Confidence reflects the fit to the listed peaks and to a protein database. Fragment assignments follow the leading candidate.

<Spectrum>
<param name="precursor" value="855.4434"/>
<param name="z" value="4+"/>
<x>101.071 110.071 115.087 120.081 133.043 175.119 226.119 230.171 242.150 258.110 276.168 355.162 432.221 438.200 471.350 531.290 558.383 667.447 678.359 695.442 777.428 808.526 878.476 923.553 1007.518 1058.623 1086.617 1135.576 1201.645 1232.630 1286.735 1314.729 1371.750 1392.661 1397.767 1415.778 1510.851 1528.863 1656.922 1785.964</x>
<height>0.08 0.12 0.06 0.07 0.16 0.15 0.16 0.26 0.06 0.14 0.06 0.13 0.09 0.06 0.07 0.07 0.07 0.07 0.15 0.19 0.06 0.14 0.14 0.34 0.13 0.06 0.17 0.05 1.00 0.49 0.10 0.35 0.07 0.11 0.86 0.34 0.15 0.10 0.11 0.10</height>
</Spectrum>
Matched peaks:
- y1 +R, 175.119
- y3 +QE, 432.221
- y4 +V, 531.290
- y5 +F, 678.359
- y6 +V, 777.428
- y7 +T, 878.476
- y8 +E, 1007.518
- y9 +Q, 1135.576
- y10 +P, 1232.630
- y11 +C(+57.02), 1392.661
- b2 +K(+229.16)L, 471.350
- b3 +S, 558.383
- b4 +H, 695.442
- b5 +L, 808.526
- b6 +D, 923.553
- b7 +Y, 1086.617
- b8 +D, 1201.645
- b9 +I, 1314.729
- b10 +T, 1415.778
- b11 +L, 1528.863
- b12 +Q, 1656.922
- b13 +E, 1785.964
- b10-H2O, 1397.767
- b11-H2O, 1510.851
- a4, 667.447
- a7, 1058.623
- a9, 1286.735
- int PQ, 226.119
- int LQ, 242.150
- int QE, 258.110
- int PQE, 355.162
- immonium Q, 101.071
- immonium H, 110.071
- immonium F, 120.081
- immonium C(cam), 133.043
- intact tag, 230.171
Putative IDs:
#1 K(+229.16)LSHLDYDITLQEAGLC(+57.02)PQETVFVQER (prob. 0.99)
PTMs: a TMT 6/10/11-plex tag on K1 and carbamidomethylation on C17
Elemental formula: C148[13C]4H241N38[15N]O48S
Monoisotopic mass: 3417.7441 Da
Bond coverage: 22 of 26
Species: Homo sapiens
Order not fixed by the main ion series: K1-L2, A14-L16, Q25-E26

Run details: Organism(s): Homo sapiens. Experimental condition: strain: iPSC line with NKX2-1 GFP and SFTPC tdTomato reporters; material: iPSC-derived alveolar epithelial type 2 cells; genotype: doxycycline-inducible KRAS G12D in AAVS1; extract: whole proteome; tmt mix: doxycycline vs vehicle. Protease: trypsin. The experiment used Q Exactive HF-X as its mass spectrometer. Fragment peaks have been charge-reduced to 1+ wherever their charge could be determined.